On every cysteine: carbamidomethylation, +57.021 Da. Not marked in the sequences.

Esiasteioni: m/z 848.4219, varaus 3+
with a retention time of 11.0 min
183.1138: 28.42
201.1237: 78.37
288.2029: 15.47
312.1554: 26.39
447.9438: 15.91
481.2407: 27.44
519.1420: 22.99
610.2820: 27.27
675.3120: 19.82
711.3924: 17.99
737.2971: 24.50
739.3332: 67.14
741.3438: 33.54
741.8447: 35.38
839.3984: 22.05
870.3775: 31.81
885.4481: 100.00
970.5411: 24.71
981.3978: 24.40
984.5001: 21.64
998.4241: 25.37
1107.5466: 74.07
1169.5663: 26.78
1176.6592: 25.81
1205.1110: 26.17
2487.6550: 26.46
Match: LSEPFLDRIDLFVQMEEGNYK (prob. 90%)
Molecular formula: C115H175N27O36S
Calculated mass: 2542.2414 Da
Share of listed intensity explained: 47%
Backbone bonds with an ion: 7 of 20
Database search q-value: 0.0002
Fragment ions: b2-H2O (183.1138) | b2 (201.1237) | b3-H2O (312.1554) | y4 (481.2407) | y5 (610.2820) | y6 (739.3332) | y7 (870.3775) | y8-NH3 (981.3978) | y8 (998.4241) | y18++ (1107.5466)

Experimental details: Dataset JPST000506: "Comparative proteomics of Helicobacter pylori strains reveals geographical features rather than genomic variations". Sample details: organism: Helicobacter pylori. Peptides were generated by digestion with trypsin.